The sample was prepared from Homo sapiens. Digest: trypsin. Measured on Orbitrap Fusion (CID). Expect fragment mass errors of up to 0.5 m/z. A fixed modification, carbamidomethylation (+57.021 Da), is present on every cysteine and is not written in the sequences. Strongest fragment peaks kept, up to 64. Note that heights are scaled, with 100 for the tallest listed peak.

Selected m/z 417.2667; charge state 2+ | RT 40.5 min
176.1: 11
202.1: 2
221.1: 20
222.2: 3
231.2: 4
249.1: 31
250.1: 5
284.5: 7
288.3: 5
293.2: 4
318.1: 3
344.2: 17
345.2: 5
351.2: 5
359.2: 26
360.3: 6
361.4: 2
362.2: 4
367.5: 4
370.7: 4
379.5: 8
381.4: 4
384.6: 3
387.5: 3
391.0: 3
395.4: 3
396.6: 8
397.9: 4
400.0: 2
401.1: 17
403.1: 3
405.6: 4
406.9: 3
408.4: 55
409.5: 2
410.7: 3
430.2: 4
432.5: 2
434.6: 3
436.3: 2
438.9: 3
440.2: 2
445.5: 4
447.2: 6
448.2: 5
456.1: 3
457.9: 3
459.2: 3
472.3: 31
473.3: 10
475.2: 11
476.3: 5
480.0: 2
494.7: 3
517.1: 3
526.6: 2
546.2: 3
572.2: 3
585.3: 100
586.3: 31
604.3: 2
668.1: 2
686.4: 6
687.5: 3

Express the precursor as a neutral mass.
The expression (m/z − 1.00728) × 2 evaluates to 832.519 Da.

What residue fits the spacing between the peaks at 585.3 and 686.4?
The gap comes to 101.1. The residue that fits is threonine (T), residue mass 101.0.

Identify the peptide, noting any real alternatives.
FTLIALR (98%)

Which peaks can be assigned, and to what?
359.2 is y3, 472.3 is y4, 585.3 is y5, 686.4 is y6, 249.1 is b2, 362.2 is b3, 475.2 is b4, 546.2 is b5, 344.2 is b3-H2O, 221.1 is a2, 408.4 is prec-H2O++, 360.3 is y3 13C, 473.3 is y4 13C, 586.3 is y5 13C, 687.5 is y6 13C

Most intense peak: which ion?
It is y5 at m/z 585.3: the last 5 residues (LIALR), charge 1+.

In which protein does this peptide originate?
Spondin-1 (SPON1, Q9HCB6), residues 93 to 99.

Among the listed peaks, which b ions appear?
b2, b3, b4 and b5.

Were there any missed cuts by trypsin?
Zero.